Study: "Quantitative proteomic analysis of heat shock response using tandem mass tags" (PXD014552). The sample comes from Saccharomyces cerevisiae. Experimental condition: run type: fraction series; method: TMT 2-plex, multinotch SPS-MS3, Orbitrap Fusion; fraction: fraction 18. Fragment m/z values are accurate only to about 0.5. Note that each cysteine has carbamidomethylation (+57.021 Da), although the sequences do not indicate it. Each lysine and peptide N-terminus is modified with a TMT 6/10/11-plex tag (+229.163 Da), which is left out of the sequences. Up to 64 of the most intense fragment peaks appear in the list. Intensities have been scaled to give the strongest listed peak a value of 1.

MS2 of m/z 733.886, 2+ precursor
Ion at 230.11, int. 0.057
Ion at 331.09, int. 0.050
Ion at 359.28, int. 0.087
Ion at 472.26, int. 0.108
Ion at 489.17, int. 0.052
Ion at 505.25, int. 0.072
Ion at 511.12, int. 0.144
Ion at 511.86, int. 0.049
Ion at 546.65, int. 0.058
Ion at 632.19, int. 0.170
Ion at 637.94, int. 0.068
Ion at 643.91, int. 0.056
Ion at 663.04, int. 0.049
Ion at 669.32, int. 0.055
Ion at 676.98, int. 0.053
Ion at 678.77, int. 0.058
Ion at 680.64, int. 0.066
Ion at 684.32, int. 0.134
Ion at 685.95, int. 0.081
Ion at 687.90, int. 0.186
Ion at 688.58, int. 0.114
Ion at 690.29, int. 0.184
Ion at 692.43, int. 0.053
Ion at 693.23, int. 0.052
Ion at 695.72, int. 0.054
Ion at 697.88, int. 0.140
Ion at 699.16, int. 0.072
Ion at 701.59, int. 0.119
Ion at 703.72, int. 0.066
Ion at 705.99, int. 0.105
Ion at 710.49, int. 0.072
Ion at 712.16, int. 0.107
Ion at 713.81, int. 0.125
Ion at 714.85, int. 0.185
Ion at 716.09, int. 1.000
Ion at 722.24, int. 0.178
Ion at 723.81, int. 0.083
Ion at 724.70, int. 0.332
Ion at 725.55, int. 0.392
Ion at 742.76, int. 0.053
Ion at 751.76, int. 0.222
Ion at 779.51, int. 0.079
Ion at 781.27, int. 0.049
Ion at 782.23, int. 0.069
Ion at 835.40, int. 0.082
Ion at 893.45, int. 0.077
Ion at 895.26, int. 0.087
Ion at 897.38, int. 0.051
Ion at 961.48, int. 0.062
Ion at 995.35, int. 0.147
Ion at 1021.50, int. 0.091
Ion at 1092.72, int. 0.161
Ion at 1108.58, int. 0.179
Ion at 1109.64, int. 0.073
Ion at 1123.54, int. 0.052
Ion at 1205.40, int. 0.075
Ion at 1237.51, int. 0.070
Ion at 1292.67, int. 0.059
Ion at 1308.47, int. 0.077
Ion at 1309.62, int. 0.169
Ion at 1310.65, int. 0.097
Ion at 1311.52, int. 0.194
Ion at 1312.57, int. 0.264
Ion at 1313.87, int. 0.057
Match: EICFNQALSR (confidence 99%)
Species: Saccharomyces cerevisiae
Assigned peaks:
Ion at 230.11, int. 0.057 ?
Ion at 331.09, int. 0.050 a1+
Ion at 359.28, int. 0.087 b1+
Ion at 472.26, int. 0.108 b2+
Ion at 489.17, int. 0.052 ?
Ion at 505.25, int. 0.072 ?
Ion at 511.12, int. 0.144 ?
Ion at 511.86, int. 0.049 ?
Ion at 546.65, int. 0.058 ?
Ion at 632.19, int. 0.170 b3+
Ion at 637.94, int. 0.068 ?
Ion at 643.91, int. 0.056 ?
Ion at 663.04, int. 0.049 ?
Ion at 669.32, int. 0.055 ?
Ion at 676.98, int. 0.053 ?
Ion at 678.77, int. 0.058 ?
Ion at 680.64, int. 0.066 ?
Ion at 684.32, int. 0.134 ?
Ion at 685.95, int. 0.081 ?
Ion at 687.90, int. 0.186 ?
Ion at 688.58, int. 0.114 y6+
Ion at 690.29, int. 0.184 ?
Ion at 692.43, int. 0.053 ?
Ion at 693.23, int. 0.052 ?
Ion at 695.72, int. 0.054 ?
Ion at 697.88, int. 0.140 ?
Ion at 699.16, int. 0.072 ?
Ion at 701.59, int. 0.119 ?
Ion at 703.72, int. 0.066 ?
Ion at 705.99, int. 0.105 ?
Ion at 710.49, int. 0.072 ?
Ion at 712.16, int. 0.107 ?
Ion at 713.81, int. 0.125 ?
Ion at 714.85, int. 0.185 ?
Ion at 716.09, int. 1.000 ?
Ion at 722.24, int. 0.178 ?
Ion at 723.81, int. 0.083 ?
Ion at 724.70, int. 0.332 parent-H2O++
Ion at 725.55, int. 0.392 ?
Ion at 742.76, int. 0.053 ?
Ion at 751.76, int. 0.222 ?
Ion at 779.51, int. 0.079 b4+
Ion at 781.27, int. 0.049 ?
Ion at 782.23, int. 0.069 ?
Ion at 835.40, int. 0.082 y7+
Ion at 893.45, int. 0.077 b5+
Ion at 895.26, int. 0.087 ?
Ion at 897.38, int. 0.051 ?
Ion at 961.48, int. 0.062 ?
Ion at 995.35, int. 0.147 y8+
Ion at 1021.50, int. 0.091 b6+
Ion at 1092.72, int. 0.161 b7+
Ion at 1108.58, int. 0.179 y9+
Ion at 1109.64, int. 0.073 y9+ iso1
Ion at 1123.54, int. 0.052 ?
Ion at 1205.40, int. 0.075 b8+
Ion at 1237.51, int. 0.070 ?
Ion at 1292.67, int. 0.059 b9+
Ion at 1308.47, int. 0.077 ?
Ion at 1309.62, int. 0.169 ?
Ion at 1310.65, int. 0.097 ?
Ion at 1311.52, int. 0.194 ?
Ion at 1312.57, int. 0.264 ?
Ion at 1313.87, int. 0.057 ?